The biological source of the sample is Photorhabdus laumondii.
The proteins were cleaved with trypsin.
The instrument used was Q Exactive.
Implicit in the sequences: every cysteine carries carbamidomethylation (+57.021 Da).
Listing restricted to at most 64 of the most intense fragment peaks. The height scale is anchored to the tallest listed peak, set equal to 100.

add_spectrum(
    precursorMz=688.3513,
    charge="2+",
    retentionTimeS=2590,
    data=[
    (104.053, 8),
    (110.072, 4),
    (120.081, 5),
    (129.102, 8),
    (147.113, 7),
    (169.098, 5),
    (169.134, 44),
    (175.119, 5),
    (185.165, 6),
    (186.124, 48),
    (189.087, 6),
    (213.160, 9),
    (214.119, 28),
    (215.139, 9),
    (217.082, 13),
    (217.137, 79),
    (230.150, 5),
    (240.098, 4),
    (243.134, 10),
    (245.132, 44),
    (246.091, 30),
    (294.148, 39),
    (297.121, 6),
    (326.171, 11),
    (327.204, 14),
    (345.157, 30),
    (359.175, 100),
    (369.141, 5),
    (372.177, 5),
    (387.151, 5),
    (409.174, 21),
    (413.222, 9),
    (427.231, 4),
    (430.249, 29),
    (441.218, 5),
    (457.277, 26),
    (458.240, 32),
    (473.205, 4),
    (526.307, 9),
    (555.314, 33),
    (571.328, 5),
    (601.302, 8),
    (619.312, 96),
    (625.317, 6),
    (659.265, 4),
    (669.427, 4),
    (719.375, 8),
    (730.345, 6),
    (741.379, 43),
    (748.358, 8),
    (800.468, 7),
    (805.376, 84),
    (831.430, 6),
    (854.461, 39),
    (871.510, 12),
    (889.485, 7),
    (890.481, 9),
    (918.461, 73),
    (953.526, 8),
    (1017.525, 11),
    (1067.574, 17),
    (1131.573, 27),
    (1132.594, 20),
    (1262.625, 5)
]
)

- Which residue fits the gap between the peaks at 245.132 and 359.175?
  A residue mass of 114.043, that of asparagine (N), matches the observed gap of 114.043.

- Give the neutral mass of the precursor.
  Take the m/z, subtract 1.00728, multiply what remains by 2, and you get 1374.688 Da.

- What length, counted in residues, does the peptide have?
  It contains 12 residues.

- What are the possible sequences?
  IMNVLGEPIDM[+15.9949]K, 99%

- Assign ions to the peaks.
  b3 = 359.18, y5 = 619.31, y7 = 805.38, a2 = 217.14, y8 = 918.46, int(NV-CO) = 186.12, b2 = 245.13, y7-CH4SO = 741.38, y2 = 294.15, y8-CH4SO = 854.46, y5-CH4SO = 555.31, b4 = 458.24, int(MNV) = 345.16, int(MN) = 246.09, a4 = 430.25, int(NV) = 214.12, y10 = 1131.57, y3 = 409.17, y10 isotope = 1132.59, y10-CH4SO = 1067.57, int(NVL) = 327.20, y9 = 1017.53, int(PID) = 326.17, int(VL) = 213.16, y5-H2O = 601.30, imm. M = 104.05, y9-CH4SO = 953.53, y6 = 748.36, y1-H2O = 129.10, y1 = 147.11, y6-H2O = 730.35, int(VL-CO) = 185.17, b5 = 571.33, y2-CH4SO = 230.15, b4-NH3 = 441.22, int(PIDM[+15.9949]) = 473.21
Apparently also in the isolation window: SESTVAMIVPNVK [z=2] - b2 = 217.08, y4 = 457.28, y6 = 669.43, y7 = 800.47, y8 = 871.51